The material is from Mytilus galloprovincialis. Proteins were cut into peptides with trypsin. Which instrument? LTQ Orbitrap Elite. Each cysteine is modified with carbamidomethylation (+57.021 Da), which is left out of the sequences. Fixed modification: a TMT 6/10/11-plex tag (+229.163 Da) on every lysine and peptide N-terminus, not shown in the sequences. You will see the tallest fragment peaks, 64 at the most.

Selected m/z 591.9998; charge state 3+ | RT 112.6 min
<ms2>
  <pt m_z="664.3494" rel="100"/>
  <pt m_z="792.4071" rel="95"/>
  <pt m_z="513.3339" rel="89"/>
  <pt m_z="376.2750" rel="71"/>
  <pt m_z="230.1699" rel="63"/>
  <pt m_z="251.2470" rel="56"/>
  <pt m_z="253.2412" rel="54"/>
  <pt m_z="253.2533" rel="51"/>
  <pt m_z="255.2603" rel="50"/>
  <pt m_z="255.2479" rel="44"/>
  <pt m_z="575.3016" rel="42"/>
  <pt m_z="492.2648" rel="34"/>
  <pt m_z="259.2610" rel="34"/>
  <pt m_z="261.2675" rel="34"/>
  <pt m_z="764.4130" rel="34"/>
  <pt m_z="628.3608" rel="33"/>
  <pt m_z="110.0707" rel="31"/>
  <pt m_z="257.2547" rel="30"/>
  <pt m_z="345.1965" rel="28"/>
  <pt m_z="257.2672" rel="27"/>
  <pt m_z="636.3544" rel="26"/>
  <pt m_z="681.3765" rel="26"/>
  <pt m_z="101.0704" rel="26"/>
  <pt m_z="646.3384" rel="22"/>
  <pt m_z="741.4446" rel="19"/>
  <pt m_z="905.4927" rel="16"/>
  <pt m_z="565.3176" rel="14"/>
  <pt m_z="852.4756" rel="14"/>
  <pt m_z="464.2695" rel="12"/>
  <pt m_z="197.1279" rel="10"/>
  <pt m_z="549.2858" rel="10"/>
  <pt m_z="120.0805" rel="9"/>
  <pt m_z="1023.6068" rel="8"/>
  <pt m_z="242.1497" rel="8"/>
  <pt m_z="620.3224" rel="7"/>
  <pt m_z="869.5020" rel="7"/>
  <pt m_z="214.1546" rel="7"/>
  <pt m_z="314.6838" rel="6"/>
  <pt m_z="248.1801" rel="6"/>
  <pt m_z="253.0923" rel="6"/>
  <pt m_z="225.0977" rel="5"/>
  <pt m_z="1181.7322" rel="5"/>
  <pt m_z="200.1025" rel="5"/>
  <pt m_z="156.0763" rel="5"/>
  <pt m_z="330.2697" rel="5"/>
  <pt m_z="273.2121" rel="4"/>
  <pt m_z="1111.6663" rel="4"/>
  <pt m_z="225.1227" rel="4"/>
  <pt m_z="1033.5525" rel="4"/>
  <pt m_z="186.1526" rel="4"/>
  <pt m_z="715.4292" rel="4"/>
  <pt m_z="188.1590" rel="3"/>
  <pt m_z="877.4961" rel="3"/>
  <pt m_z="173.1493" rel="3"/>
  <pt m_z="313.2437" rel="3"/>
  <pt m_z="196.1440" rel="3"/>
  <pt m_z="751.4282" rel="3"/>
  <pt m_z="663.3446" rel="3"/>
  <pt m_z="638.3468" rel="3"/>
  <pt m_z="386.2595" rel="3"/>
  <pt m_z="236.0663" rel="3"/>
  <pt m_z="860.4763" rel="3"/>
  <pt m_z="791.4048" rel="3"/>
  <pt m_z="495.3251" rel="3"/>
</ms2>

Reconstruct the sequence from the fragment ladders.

Since the precursor at m/z 591.9998 has charge 3+, its neutral mass is 1772.978 Da.

Reading from the C-terminal end, the y series starts at water plus a proton (19.018):
y1 376.2750: +357.2572 = K(+229.16)
y2 513.3339: +137.0589 = H
y3 628.3608: +115.0269 = D
y4 741.4446: +113.0838 = L/I
y5 869.5020: +128.0574 = Q
Intact peptide (MH+) less the final y ion: 904.48 = an unassigned stretch

b series, N-terminal residue first, counted from a proton (1.007):
b1 345.1965: +344.1892 = D with the terminal +229.16
b2 492.2648: +147.0683 = F
b4 664.3494: +172.0846 = possibly A + T (order not shown)
b5 792.4071: +128.0577 = Q
b6 905.4927: +113.0856 = L/I
b7 1033.5525: +128.0598 = Q

Sequence with mass gaps: DF{172.0846}QLQLDHK. L stands for leucine or isoleucine, which have the same mass.

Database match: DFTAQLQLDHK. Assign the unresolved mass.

Gap 172.0846 -> TA (172.085)
Its calculated mass is 1772.983 Da, and the precursor gives 1772.978.

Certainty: 0.99
Assignments: y1 (376.28) | y2 (513.33) | y3 (628.36) | y3 2+ (314.68) | y4 (741.44) | y5 (869.50) | b1 (345.20) | b2 (492.26) | b4 (664.35) | b5 (792.41) | b6 (905.49) | b7 (1033.55) | y2-H2O (495.33) | y5-NH3 (852.48) | b3-H2O (575.30) | b4-H2O (646.34) | a2 (464.27) | a3 (565.32) | a4 (636.35) | a5 (764.41) | a6 (877.50) | internal AQ (200.10) | internal QL-CO (214.15) | internal DH-CO (225.10) | internal QL (242.15) | internal DH (253.09) | imm. Q (101.07) | imm. H (110.07) | imm. F (120.08) | intact tag (230.17)